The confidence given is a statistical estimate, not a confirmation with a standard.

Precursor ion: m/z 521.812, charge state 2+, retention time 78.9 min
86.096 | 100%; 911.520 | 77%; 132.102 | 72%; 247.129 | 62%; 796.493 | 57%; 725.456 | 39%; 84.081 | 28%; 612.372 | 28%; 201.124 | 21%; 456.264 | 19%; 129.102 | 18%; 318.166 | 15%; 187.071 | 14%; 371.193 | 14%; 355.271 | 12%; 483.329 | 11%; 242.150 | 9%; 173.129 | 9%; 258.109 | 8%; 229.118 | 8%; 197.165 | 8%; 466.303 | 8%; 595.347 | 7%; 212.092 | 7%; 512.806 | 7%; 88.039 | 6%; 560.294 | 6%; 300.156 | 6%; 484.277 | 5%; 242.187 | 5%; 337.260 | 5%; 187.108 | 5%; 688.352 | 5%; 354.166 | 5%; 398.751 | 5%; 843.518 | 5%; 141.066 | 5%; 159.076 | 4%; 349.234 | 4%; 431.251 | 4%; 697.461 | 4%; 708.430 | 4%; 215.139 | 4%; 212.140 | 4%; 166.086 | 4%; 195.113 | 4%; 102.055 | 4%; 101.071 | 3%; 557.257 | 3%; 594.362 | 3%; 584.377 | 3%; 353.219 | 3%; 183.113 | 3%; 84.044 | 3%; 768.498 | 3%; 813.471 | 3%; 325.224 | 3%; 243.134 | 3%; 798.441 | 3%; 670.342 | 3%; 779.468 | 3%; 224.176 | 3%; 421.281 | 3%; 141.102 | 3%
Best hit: KLLQEIADL
Assignment confidence: 99%
Modified residues: none; Elemental formula: C47H83N11O15; Cleavages seen: 7 of 8; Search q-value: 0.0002; Taxon: Homo sapiens; Stretches of unproven order: K1-L2
Ions assigned:
ion	m/z
y_1 +L	132.102
y_2 +D	247.129
y_3 +A	318.166
y_4 +I	431.251
y_5 +E	560.294
y_6 +Q	688.352
b_2 +KL	242.187
b_3 +L	355.271
b_4 +Q	483.329
b_5 +E	612.372
b_6 +I	725.456
b_7 +A	796.493
b_7²⁺	398.751
b_8 +D	911.520
b_8²⁺	456.264
y_2-H2O	229.118
y_3-H2O	300.156
y_6-H2O	670.342
b_2-H2O	224.176
b_3-H2O	337.260
b_4-NH3	466.303
b_5-H2O	594.362
b_5-NH3	595.347
b_6-NH3	708.430
b_7-NH3	779.468
a_5	584.377
a_6	697.461
a_7	768.498
precursor-H2O²⁺	512.806
int AD-CO	159.076
int AD	187.071
int EI-CO	215.139
int LQ	242.150
int EI	243.134
int QE	258.109
int LQE	371.193
int LLQE	484.277
imm. E-H2O	84.044
imm. K-NH3	84.081
imm. L/I	86.096
imm. D	88.039
imm. Q	101.071
imm. E	102.055

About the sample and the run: Organism(s): Homo sapiens. Sample conditions: run type: fraction series; strain: SK-N-MC expressing HLA-A*02:01; material: cells; health: Ewing sarcoma; treatment: interferon gamma; dose: 100 IU/mL; time: 24 h; extract: HLA class I peptides (bb7.2 immunoprecipitation); fraction: 9. The experiment did not involve protease digestion of the sample. MS/MS on Orbitrap Fusion, fragmentation by HCD.